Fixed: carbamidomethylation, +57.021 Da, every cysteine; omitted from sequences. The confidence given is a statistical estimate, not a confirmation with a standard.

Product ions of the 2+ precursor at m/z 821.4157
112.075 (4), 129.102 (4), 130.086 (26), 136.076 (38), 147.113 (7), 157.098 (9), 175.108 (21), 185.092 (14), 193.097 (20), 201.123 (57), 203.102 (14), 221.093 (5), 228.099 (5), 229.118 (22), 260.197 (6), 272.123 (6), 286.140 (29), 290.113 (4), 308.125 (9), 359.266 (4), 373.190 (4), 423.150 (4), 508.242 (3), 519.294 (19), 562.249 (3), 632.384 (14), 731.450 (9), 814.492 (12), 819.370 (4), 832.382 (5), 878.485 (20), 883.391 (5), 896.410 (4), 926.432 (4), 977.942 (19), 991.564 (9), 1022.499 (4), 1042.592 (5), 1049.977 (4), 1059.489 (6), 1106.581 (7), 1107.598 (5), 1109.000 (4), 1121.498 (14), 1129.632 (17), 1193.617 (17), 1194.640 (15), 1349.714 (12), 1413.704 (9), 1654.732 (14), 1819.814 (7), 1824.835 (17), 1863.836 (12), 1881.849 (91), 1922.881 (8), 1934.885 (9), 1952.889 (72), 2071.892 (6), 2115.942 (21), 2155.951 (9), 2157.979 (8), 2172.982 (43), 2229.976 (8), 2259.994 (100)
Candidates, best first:
#1 DIGYSDIM(ox)VLCVLK (confidence 99%)
Modified residues: oxidation on M8; Chemical formula: C72H120N16O23S2; Precursor mass error: +0.9 ppm; Explained intensity: 36%; Bond coverage: 12 of 13; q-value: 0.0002; Precursor neutral mass: 1640.817 Da; Residues whose order the peaks leave open: D1-I2
Ion assignments: y1 +K at 147.113, y2 +L at 260.197, y3 +V at 359.266, y4 +C at 519.294, y5 +L at 632.384, y6 +V at 731.450, y7 +M(ox) at 878.485, y8 +I at 991.564, y9 +D at 1106.581, y10 +S at 1193.617, y12 +GY at 1413.704, b2 +DI at 229.118, b3 +G at 286.140, y1-H2O at 129.102, y1-NH3 at 130.086, y9-CH4SO at 1042.592, y10-CH4SO at 1129.632, y12-CH4SO at 1349.714, a2 at 201.123, GYS-H2O internal at 290.113, GYS internal at 308.125, VLC internal at 373.190, GYSD internal at 423.150, imm. Y at 136.076

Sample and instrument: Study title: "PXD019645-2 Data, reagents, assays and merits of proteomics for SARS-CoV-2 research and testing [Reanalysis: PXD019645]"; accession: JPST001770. Cell line proteomes, deep-scale with peptide fractionation; LC-MS/MS on an Orbitrap Fusion Lumos; reanalysed with MaxQuant. Protease used: trypsin. Spectra were acquired on Orbitrap Fusion Lumos.